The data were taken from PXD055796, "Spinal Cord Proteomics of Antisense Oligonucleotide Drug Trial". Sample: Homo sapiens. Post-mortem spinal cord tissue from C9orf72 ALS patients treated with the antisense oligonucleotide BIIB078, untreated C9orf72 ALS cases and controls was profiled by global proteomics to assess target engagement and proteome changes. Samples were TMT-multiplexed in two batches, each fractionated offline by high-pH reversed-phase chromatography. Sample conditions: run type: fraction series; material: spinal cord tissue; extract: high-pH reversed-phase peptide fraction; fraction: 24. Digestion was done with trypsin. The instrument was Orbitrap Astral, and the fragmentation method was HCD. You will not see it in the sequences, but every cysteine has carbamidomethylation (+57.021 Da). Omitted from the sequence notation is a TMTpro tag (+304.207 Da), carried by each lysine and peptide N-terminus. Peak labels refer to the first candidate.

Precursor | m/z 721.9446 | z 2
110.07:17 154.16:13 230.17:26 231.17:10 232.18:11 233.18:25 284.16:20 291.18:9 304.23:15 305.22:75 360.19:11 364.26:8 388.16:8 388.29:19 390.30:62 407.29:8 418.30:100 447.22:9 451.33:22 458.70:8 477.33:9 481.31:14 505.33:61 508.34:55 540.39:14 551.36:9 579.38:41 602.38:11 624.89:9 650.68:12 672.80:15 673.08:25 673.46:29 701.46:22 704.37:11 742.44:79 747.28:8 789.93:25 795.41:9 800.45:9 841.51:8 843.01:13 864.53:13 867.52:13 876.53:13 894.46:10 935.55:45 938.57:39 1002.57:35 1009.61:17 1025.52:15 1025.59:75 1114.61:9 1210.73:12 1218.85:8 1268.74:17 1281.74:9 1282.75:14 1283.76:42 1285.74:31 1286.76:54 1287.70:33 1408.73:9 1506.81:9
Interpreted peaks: {"418.30": "b1", "742.44": "y4", "1025.59": "y7", "305.22": "whole tag", "390.30": "a1", "505.33": "b2", "508.34": "y2", "935.55": "b6", "579.38": "y3", "938.57": "y6", "673.46": "a4", "701.46": "b4", "451.33": "y1", "284.16": "internal-SPV", "864.53": "b5", "602.38": "b3", "477.33": "a2", "841.51": "y5"}
First choice: LSPVYAGK [0.99]
Error: -3.0 ppm; Bonds covered: 7 of 7; From protein: von Willebrand factor (VWF, P04275); Location: 512-519; Organism: Homo sapiens; Order not fixed by the main ion series: none